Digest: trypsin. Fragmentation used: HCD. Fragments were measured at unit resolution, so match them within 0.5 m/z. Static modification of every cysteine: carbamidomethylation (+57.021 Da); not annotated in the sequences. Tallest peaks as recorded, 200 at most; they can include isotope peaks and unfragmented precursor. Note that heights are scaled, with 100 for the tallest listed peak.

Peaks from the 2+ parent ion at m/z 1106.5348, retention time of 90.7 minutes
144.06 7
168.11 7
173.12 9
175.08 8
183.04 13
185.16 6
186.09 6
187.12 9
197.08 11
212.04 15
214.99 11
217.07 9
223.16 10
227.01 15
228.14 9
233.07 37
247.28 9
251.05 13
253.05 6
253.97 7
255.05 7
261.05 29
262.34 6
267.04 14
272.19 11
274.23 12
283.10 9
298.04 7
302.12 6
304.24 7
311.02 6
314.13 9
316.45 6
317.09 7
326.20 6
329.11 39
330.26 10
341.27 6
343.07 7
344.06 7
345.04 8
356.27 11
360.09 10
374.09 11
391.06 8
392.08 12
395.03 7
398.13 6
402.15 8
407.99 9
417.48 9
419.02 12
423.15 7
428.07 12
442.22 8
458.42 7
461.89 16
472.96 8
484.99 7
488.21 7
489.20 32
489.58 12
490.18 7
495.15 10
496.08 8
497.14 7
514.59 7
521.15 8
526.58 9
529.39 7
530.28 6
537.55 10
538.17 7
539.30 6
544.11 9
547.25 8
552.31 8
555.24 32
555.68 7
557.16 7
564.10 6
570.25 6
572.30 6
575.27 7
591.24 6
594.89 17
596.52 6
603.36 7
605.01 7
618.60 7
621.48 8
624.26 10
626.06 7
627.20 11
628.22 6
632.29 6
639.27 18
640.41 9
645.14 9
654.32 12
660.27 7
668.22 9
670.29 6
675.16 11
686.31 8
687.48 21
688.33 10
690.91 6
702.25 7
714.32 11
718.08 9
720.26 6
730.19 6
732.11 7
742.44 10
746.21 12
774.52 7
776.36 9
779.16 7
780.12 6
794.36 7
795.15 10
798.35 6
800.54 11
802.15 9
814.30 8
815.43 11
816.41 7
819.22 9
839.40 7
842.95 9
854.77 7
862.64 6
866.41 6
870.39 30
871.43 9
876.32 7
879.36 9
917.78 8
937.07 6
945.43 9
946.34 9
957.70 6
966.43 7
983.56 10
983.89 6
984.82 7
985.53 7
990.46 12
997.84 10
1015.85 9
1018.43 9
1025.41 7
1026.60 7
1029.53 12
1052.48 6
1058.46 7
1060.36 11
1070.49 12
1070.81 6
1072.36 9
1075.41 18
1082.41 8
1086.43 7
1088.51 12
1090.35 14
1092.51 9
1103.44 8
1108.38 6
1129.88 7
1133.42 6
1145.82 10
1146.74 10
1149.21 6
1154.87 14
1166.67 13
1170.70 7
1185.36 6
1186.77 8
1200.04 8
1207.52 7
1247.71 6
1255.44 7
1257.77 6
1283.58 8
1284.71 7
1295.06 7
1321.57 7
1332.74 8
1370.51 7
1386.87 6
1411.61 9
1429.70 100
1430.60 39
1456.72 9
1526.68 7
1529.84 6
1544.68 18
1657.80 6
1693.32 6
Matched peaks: y1 +R at 175.08 | y3 +PG at 329.11 | y6 +VPE at 654.32 | y8 +SE at 870.39 | y9 +I at 983.56 | y10 +S at 1070.49 | y12 +FD at 1332.74 | y13 +P at 1429.70 | y14 +D at 1544.68 | b3 +FFP at 392.08 | b5 +YL at 668.22 | y9-NH3 at 966.43 | y10-H2O at 1052.48 | y14-H2O at 1526.68 | b3-H2O at 374.09 | a2 at 267.04 | y5 or b4 at 555.24 | b12-H2O or y13-H2O at 1411.61 | y8 M+1 at 871.43 | y13 M+1 at 1430.60
Best hit: FFPYLDPFDSISEVPEPGR [0.99]
Calculated monoisotopic mass: 2211.0524 Da | Intensity explained: 20% | Order taken from the database: F1-P3, Y4-L5, F8-D9, S12-E13, V14-E16, P17-G18